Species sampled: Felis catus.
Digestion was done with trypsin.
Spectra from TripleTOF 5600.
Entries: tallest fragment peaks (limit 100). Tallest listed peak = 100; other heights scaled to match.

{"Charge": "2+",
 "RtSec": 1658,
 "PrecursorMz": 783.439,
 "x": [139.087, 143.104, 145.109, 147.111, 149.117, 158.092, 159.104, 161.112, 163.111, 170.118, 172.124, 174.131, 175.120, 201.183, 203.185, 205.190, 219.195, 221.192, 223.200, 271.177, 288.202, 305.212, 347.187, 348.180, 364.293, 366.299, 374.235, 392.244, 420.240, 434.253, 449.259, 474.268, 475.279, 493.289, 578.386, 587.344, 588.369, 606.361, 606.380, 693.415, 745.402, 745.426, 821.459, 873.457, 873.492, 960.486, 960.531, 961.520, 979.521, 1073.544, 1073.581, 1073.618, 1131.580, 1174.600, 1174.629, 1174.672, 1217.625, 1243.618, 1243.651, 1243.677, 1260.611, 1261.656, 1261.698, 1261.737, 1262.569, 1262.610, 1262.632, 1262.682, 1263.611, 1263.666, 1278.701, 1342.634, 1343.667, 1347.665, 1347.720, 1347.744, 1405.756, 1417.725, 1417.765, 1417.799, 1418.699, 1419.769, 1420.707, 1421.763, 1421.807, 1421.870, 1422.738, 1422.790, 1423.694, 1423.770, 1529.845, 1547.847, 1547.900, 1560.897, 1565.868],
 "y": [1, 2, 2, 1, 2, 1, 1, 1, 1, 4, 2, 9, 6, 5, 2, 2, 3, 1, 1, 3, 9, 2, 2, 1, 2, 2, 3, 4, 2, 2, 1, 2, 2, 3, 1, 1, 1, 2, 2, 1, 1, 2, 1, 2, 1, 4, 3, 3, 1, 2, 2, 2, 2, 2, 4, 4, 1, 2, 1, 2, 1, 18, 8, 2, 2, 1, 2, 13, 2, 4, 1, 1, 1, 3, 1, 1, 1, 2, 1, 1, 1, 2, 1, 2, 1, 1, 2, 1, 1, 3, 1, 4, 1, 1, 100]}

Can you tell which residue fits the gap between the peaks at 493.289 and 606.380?
The spacing of 113.091 matches leucine or isoleucine (L/I), whose residue mass is 113.084.

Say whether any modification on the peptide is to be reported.
Affirmative: an iTRAQ 8-plex tag on the N-terminus.

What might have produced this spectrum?
1) [+304.2054]-STLSQGTLGELR 99%

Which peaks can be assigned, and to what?
* 158.09 = y(1)-NH3
* 175.12 = y(1)
* 271.18 = y(2)-NH3
* 288.20 = y(2)
* 305.21 = tag ion
* 392.24 = b(1)
* 474.27 = y(4)
* 475.28 = b(2)-H2O
* 493.29 = b(2)
* 578.39 = a(3)
* 587.34 = y(5)
* 588.37 = b(3)-H2O
* 606.38 = b(3)
* 693.42 = b(4)
* 745.43 = y(7)
* 821.46 = b(5)
* 873.49 = y(8)
* 961.52 = b(7)-H2O
* 979.52 = b(7)
* 1073.58 = y(10)
* 1174.63 = y(11)
* 1261.66 = b(10)-NH3
* 1278.70 = b(10)

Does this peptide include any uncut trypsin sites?
None were missed.

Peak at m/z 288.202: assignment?
At m/z 288.202: y(2), corresponding to the last 2 residues (LR), charge 1+.